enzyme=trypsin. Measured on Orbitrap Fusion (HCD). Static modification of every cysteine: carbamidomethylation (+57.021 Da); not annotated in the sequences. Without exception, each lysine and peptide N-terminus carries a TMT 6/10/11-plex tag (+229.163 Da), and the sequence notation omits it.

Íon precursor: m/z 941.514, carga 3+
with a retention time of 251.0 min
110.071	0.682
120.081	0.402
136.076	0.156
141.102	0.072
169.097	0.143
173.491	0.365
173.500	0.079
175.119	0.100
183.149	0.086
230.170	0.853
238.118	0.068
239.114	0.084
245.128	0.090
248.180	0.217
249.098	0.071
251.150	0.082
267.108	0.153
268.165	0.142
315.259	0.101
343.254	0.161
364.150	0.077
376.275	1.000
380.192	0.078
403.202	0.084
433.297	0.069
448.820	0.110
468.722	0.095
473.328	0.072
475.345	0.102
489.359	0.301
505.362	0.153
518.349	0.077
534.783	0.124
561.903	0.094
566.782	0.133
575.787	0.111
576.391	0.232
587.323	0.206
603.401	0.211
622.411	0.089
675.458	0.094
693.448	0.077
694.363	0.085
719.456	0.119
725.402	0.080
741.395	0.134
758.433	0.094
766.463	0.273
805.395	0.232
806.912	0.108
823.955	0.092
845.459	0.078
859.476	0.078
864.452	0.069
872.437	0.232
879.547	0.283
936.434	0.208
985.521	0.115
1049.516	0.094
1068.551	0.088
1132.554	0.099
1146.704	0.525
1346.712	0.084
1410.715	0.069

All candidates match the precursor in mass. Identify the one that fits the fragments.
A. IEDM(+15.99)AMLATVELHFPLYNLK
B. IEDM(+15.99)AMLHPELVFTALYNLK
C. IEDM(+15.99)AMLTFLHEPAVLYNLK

Which one? C, IEDM(+15.99)AMLTFLHEPAVLYNLK.

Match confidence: 99%
Annotated peaks: Imm-H (110.07); Imm-F (120.08); Imm-Y (136.08); int PA-CO (141.10); int PA (169.10); cleaved tag (230.17); int HE-CO (239.11); int HE-H2O (249.10); int LH (251.15); int HE (267.11); int PAV (268.17); a1 (315.26); b1 (343.25); y1 (376.28); int LHE (380.19); y2 (489.36); b3 (587.32); y3 (603.40); b5-CH4SO (741.40); y4 (766.46); b5 (805.40); b6-CH4SO (872.44); y5 (879.55); b6 (936.43); b7-CH4SO (985.52); b7 (1049.52); b8-H2O (1132.55); y8 (1146.70); b10-CH4SO (1346.71); b10 (1410.72)